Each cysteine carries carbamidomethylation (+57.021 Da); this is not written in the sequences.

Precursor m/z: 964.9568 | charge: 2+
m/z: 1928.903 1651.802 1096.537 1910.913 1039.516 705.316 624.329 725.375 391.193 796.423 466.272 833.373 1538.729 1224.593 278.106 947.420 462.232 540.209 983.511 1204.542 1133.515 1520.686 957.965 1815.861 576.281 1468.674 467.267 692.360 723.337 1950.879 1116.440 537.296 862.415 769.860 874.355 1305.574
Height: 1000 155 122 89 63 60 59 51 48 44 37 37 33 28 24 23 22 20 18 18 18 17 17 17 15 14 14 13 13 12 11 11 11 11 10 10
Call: NYIANEQGGWATSAGYVK, almost certain
PTMs: none | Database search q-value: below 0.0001 | Protein match: Het-C-domain-containing protein (PDIGIT_LOCUS1108, A0A9W4XK51) | Location: 156-173 | Protein's organism: Periconia digitata | Stretches of unproven order: N1-Y2, Y16-K18
Peak assignments:
y4 466.272
y5 537.296
y6 624.329
y7 725.375
y8 796.423
y10 1039.516
y11 1096.537
y12 1224.593
y15 1538.729
y15++ 769.860
y16 1651.802
b3 391.193
b4 462.232
b5 576.281
b6 705.316
b7 833.373
b9 947.420
b10 1133.515
b11 1204.542
b12 1305.574
b15 1520.686
prec 1928.903

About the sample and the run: The specimen is from Periconia digitata. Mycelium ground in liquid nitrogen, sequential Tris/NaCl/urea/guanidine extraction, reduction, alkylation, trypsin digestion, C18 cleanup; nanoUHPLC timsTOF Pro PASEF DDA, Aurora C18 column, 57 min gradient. The sample: strain: Y3 (CNCM I-4278); material: mycelium. Digested with trypsin. The peptides were measured on timsTOF Pro.